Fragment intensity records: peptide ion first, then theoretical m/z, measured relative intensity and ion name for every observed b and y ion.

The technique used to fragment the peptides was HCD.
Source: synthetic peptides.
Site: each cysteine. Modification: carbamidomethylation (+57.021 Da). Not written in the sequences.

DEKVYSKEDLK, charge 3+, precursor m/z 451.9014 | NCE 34
147.113 60 y(1)
245.077 18 b(2)
260.197 100 y(2)
316.684 2 y(5)(2+)
360.200 4 y(6)(2+)
373.172 20 b(3)
375.224 9 y(3)
425.719 8 b(7)(2+)
441.732 13 y(7)(2+)
472.240 30 b(4)
490.240 13 b(8)(2+)
491.266 12 y(8)(2+)
504.266 24 y(4)
547.754 24 b(9)(2+)
555.314 17 y(9)(2+)
604.296 2 b(10)(2+)
619.835 3 y(10)(2+)
632.361 10 y(5)
635.304 8 b(5)
719.393 18 y(6)
722.336 19 b(6)
850.430 8 b(7)
882.457 16 y(7)
981.525 6 y(8)

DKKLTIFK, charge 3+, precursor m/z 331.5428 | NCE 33
147.113 70 y(1)
204.136 2 y(3)(2+)
243.158 1 b(4)(2+)
244.129 12 b(2)
294.181 100 y(2)
350.224 1 b(6)(2+)
372.224 9 b(3)
375.250 2 y(6)(2+)
407.265 15 y(3)
439.297 2 y(7)(2+)
485.308 7 b(4)
508.313 11 y(4)
586.356 7 b(5)
621.397 4 y(5)
699.440 1 b(6)
749.492 1 y(6)

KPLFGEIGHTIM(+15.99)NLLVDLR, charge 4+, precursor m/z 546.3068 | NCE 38
175.119 14 y(1)
226.155 5 b(2)
288.203 100 y(2)
339.239 4 b(3)
403.230 17 y(3)
486.307 4 b(4)
490.272 6 b(9)(2+)
502.298 39 y(4)
523.282 1 b(14)(3+)
540.795 22 b(10)(2+)
543.329 3 b(5)
597.338 14 b(11)(2+)
615.382 43 y(5)
670.855 21 b(12)(2+)
672.372 10 b(6)
727.877 22 b(13)(2+)
784.419 3 b(14)(2+)
785.456 3 b(7)
842.477 4 b(8)
979.536 4 b(9)
1080.584 3 b(10)

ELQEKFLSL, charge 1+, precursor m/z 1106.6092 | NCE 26
371.193 9 b(3)
500.235 16 b(4)
607.381 23 y(5)
628.330 32 b(5)
736.424 16 y(6)
775.398 82 b(6)
888.483 100 b(7)
975.515 39 b(8)

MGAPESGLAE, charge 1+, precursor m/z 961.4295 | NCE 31
219.098 8 y(2)
260.106 11 b(3)
332.182 4 y(3)
476.235 11 y(5)
486.202 14 b(5)
573.234 7 b(6)
630.255 16 b(7)
702.330 100 y(7)
743.339 31 b(8)
773.368 12 y(8)
814.376 13 b(9)

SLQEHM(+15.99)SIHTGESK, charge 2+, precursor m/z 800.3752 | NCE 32
147.113 11 y(1)
201.123 28 b(2)
234.145 80 y(2)
329.182 30 b(3)
420.209 51 y(4)
458.225 26 b(4)
521.257 100 y(5)
540.251 18 b(9)(2+)
571.767 45 y(10)(2+)
595.283 57 b(5)
636.288 14 y(11)(2+)
658.315 85 y(6)
683.806 15 b(12)(2+)
700.317 19 y(12)(2+)
727.322 34 b(13)(2+)
742.319 18 b(6)
771.400 19 y(7)
858.432 61 y(8)
942.435 45 b(8)
1005.467 37 y(9)
1079.494 33 b(9)
1142.526 29 y(10)
1271.568 15 y(11)

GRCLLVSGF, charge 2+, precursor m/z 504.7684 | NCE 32
166.086 100 y(1)
214.130 2 b(2)
223.108 81 y(2)
244.126 1 b(4)(2+)
300.668 2 b(5)(2+)
310.140 22 y(3)
374.160 3 b(3)
409.208 1 y(4)
487.245 14 b(4)
600.329 58 b(5)
699.397 75 b(6)
786.429 36 b(7)
843.451 34 b(8)

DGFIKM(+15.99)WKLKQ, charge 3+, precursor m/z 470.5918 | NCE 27
147.076 69 y(1)
173.056 23 b(2)
258.679 3 y(4)(2+)
275.171 10 y(2)
320.124 31 b(3)
351.719 5 y(5)(2+)
388.255 22 y(3)
425.236 13 y(6)(2+)
433.208 8 b(4)
489.284 78 y(7)(2+)
511.760 4 b(8)(2+)
516.350 12 y(4)
545.826 100 y(8)(2+)
561.303 3 b(5)
568.302 12 b(9)(2+)
619.360 53 y(9)(2+)
632.350 56 b(10)(2+)
647.871 36 y(10)(2+)
702.430 8 y(5)
708.339 3 b(6)
849.465 5 y(6)
894.418 4 b(7)
977.560 1 y(7)
1135.597 3 b(9)

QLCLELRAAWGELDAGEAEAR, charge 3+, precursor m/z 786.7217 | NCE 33
175.119 31 y(1)
242.150 19 b(2)
246.156 45 y(2)
375.199 5 y(3)
402.181 11 b(3)
446.236 30 y(4)
575.278 10 y(5)
632.300 56 y(6)
703.337 100 y(7)
770.901 2 b(13)(2+)
801.387 15 y(15)(2+)
818.364 76 y(8)
857.929 30 y(16)(2+)
922.450 29 y(17)(2+)
931.448 35 y(9)
978.992 27 y(18)(2+)
1055.567 7 b(9)
1059.008 74 y(19)(2+)
1060.491 31 y(10)
1115.550 10 y(20)(2+)
1117.512 31 y(11)
1303.591 10 y(12)
1374.628 4 y(13)
1427.710 5 b(12)
1445.666 4 y(14)